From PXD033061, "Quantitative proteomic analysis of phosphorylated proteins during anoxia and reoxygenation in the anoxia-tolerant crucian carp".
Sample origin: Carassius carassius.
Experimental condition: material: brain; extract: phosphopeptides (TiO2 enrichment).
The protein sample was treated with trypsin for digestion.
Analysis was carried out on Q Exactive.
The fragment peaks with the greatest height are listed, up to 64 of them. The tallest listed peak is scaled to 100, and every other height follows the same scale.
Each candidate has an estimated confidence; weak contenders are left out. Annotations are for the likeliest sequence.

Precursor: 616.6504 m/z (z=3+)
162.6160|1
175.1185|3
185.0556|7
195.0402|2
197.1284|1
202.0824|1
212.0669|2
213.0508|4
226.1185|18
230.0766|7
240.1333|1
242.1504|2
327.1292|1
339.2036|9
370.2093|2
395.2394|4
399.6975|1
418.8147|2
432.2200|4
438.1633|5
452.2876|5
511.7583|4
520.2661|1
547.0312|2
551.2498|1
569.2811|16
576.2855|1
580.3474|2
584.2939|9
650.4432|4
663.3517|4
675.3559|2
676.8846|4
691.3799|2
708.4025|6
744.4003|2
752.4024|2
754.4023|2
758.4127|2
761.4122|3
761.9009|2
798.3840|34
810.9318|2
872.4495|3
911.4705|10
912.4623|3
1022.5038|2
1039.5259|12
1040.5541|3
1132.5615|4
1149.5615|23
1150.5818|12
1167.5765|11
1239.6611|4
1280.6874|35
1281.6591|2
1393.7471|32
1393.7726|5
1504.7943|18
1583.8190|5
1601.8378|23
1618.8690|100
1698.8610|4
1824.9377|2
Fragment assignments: 1618.8690 = y13, 1280.6874 = y10, 798.3840 = y6, 1393.7471 = y11, 1149.5615 = y9-H2O, 1601.8378 = y13-NH3, 1504.7943 = y12-NH3, 226.1185 = int. PQ, 569.2811 = y4, 1039.5259 = y8, 1167.5765 = y9, 911.4705 = y7, 339.2036 = int. PQL, 584.2939 = y9^2+, 230.0766 = b2, 708.4025 = int. PQLLQQ, 438.1633 = b4-NH3, 452.2876 = int. PQLL, 432.2200 = y3, 663.3517 = b6-H2O, 511.7583 = y8-NH3^2+, 213.0508 = b2-NH3, 175.1185 = y1, 761.4122 = y12^2+, 1022.5038 = y8-NH3, 752.4024 = y12-H2O^2+, 370.2093 = int. LQQ, 242.1504 = int. QL, 212.0669 = b2-H2O, 580.3474 = int. PQLLQ, 520.2661 = y8^2+, 202.0824 = a2, 551.2498 = b5-NH3, 399.6975 = y6^2+, 327.1292 = b3
Ranking:
  DNPQLLQQITQHQER, probability 99%
Chemical formula: C77H126N26O27 | Calculated mass: 1846.9286 Da | Mass error: +0.4 ppm | Matched intensity: 82% | Bond coverage: 11 of 14 | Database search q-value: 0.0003 | Order not fixed by the main ion series: D1-N2, T10-Q11, Q13-E14